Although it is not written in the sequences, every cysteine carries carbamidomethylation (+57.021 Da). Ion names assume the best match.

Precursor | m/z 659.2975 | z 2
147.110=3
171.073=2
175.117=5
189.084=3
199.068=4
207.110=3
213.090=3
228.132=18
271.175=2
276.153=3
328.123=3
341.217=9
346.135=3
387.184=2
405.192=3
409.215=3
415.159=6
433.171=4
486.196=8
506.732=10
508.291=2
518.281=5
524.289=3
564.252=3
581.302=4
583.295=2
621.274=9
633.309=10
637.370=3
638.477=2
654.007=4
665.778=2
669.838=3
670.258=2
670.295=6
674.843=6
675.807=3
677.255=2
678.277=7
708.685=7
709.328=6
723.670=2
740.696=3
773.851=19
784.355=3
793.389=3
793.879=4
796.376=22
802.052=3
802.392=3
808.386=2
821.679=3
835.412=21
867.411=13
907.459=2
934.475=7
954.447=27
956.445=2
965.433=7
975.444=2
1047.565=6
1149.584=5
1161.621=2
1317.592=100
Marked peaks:
y2	276.153
y3	405.192
y4	518.281
y5	633.309
y6	796.376
y7	867.411
y8	954.447
y3-H2O	387.184
b2-H2O	199.068
b3-H2O	346.135
b4-H2O	433.171
a2	189.084
parent	1317.592
Likeliest peptide: ESFSAYDLEEK (prob. 99%)
Mods: none | Formula: C58H84N12O23 | Bond coverage: 7 of 10 | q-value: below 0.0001 | Neutral mass: 1316.580 Da | Order taken from the database: E1-F3, E10-K11

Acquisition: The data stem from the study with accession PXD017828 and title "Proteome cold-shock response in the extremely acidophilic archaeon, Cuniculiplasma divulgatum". Biological source: Cuniculiplasma divulgatum. Digestion protease: trypsin.